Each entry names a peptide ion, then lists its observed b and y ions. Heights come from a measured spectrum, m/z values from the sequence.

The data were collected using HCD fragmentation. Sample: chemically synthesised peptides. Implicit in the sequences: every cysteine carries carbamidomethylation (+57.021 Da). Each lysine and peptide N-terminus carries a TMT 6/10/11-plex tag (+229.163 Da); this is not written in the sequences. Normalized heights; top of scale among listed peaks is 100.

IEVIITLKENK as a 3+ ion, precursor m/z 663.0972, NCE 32
343.254|47 = b(1)
376.276|21 = y(1)
472.297|33 = b(2)
488.813|19 = y(4)++
490.319|26 = y(2)
545.355|14 = y(5)++
571.365|23 = b(3)
595.879|28 = y(6)++
619.361|28 = y(3)
652.421|35 = y(7)++
684.449|33 = b(4)
684.965|35 = b(8)++
708.963|37 = y(8)++
749.486|37 = b(9)++
758.497|44 = y(9)++
797.533|19 = b(5)
806.508|14 = b(10)++
823.019|100 = y(10)++
898.581|9 = b(6)
976.619|9 = y(4)
1011.665|5 = b(7)
1089.703|5 = y(5)
1190.751|12 = y(6)
1303.835|5 = y(7)
1416.919|2 = y(8)

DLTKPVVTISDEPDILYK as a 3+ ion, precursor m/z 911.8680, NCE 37
345.197|30 = b(1)
376.276|71 = y(1)
458.281|17 = b(2)
458.797|52 = b(4)++
489.297|4 = y(6)++
507.323|13 = b(5)++
539.339|90 = y(2)
556.858|88 = b(6)++
559.329|13 = b(3)
606.392|90 = b(7)++
652.423|64 = y(3)
656.916|100 = b(8)++
713.458|31 = b(9)++
756.974|20 = b(10)++
765.507|44 = y(4)
814.487|89 = b(11)++
879.008|47 = b(12)++
880.534|16 = y(5)
916.587|23 = b(4)
977.587|70 = y(6)
985.048|31 = b(14)++
1013.640|2 = b(5)
1041.590|5 = b(15)++
1088.137|2 = y(15)++
1098.132|2 = b(16)++
1106.630|16 = y(7)
1112.708|9 = b(6)
1138.661|2 = y(16)++
1195.203|2 = y(17)++
1211.776|8 = b(7)
1221.656|9 = y(8)
1308.688|23 = y(9)
1312.824|5 = b(8)
1421.773|6 = y(10)
1425.908|2 = b(9)
1522.820|8 = y(11)
1621.889|3 = y(12)
1627.967|4 = b(11)
1757.010|3 = b(12)
1818.010|4 = y(14)

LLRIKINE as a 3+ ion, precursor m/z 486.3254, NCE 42
148.060|15 = y(1)
262.103|29 = y(2)
306.723|38 = b(3)++
343.254|100 = b(1)
363.265|5 = b(4)++
456.338|60 = b(2)
501.319|5 = y(6)++
541.894|13 = b(5)++
557.861|18 = y(7)++
598.436|5 = b(6)++
612.439|7 = b(3)
725.523|40 = b(4)
732.445|22 = y(4)
845.529|16 = y(5)

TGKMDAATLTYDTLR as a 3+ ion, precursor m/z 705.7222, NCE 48
175.119|100 = y(1)
288.203|14 = y(2)
331.218|13 = b(1)
373.252|6 = b(3)++
388.239|7 = b(2)
389.251|70 = y(3)
438.772|4 = b(4)++
496.286|69 = b(5)++
504.278|5 = y(4)
531.805|21 = b(6)++
567.323|21 = b(7)++
617.847|12 = b(8)++
667.341|4 = y(5)
674.389|3 = b(9)++
768.389|4 = y(6)
864.464|1 = y(13)++
881.473|2 = y(7)
982.520|1 = y(8)
991.565|3 = b(5)
1053.557|1 = y(9)
1062.602|2 = b(6)
1124.595|5 = y(10)
1239.622|1 = y(11)

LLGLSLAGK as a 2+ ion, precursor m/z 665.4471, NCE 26
343.254|93 = b(1)
376.276|12 = y(1)
433.297|61 = y(2)
456.338|86 = b(2)
504.334|67 = y(3)
513.360|31 = b(3)
617.418|35 = y(4)
626.444|74 = b(4)
704.450|84 = y(5)
713.476|42 = b(5)
817.534|22 = y(6)
826.560|47 = b(6)
874.556|100 = y(7)
897.597|51 = b(7)
954.619|13 = b(8)
987.640|98 = y(8)

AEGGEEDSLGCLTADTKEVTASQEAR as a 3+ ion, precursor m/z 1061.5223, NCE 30
175.119|18 = y(1)
246.156|25 = y(2)
301.207|11 = b(1)
430.250|21 = b(2)
487.271|3 = b(3)
503.257|3 = y(4)
590.289|7 = y(5)
661.326|7 = y(6)
673.335|10 = b(5)
724.899|100 = y(11)++
762.374|9 = y(7)
782.412|12 = y(12)++
802.378|10 = b(6)
817.931|7 = y(13)++
861.442|8 = y(8)
868.455|10 = y(14)++
917.405|50 = b(7)
924.997|8 = y(15)++
990.485|10 = y(9)
1004.437|11 = b(8)
1033.523|22 = y(17)++
1097.041|13 = b(17)++
1117.521|9 = b(9)
1133.581|44 = y(19)++
1161.562|15 = b(18)++
1174.542|9 = b(10)
1191.094|7 = y(20)++
1211.096|10 = b(19)++
1255.616|12 = y(21)++
1261.620|8 = b(20)++
1297.139|8 = b(21)++
1334.573|5 = b(11)
1340.655|7 = b(22)++
1348.648|6 = y(23)++
1377.158|18 = y(24)++
1441.680|8 = y(25)++
1469.205|12 = b(24)++
1504.724|11 = b(25)++
1734.769|17 = b(15)

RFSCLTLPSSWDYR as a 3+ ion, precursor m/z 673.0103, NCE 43
175.119|25 = y(1)
193.639|3 = b(1)++
267.173|1 = b(2)++
310.690|4 = b(3)++
338.182|100 = y(2)
386.271|4 = b(1)
390.705|19 = b(4)++
447.247|9 = b(5)++
453.209|3 = y(3)
497.771|14 = b(6)++
554.313|4 = b(7)++
620.372|3 = b(3)
639.289|2 = y(4)
646.355|1 = b(9)++
726.321|4 = y(5)
780.402|3 = b(4)
813.353|9 = y(6)
893.486|2 = b(5)
910.405|15 = y(7)
994.534|4 = b(6)
1023.489|1 = y(8)
1107.618|2 = b(7)
1124.537|1 = y(9)

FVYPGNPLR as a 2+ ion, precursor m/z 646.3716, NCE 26
175.119|61 = y(1)
377.239|54 = b(1)
385.256|14 = y(3)
476.307|58 = b(2)
639.370|100 = b(3)
653.373|69 = y(6)
793.445|15 = b(5)
816.436|60 = y(7)
907.488|88 = b(6)
915.505|75 = y(8)
1117.624|44 = b(8)

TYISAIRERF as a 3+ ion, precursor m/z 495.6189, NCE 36
166.086|3 = y(1)
322.187|9 = y(2)
331.218|22 = b(1)
360.711|2 = y(5)++
396.230|2 = y(6)++
439.746|3 = y(7)++
451.230|9 = y(3)
494.281|100 = b(2)
496.288|27 = y(8)++
517.813|7 = b(7)++
577.819|11 = y(9)++
582.335|12 = b(8)++
607.365|29 = b(3)
660.385|2 = b(9)++
694.397|20 = b(4)
765.434|13 = b(5)
791.452|1 = y(6)
878.484|6 = y(7)
991.568|2 = y(8)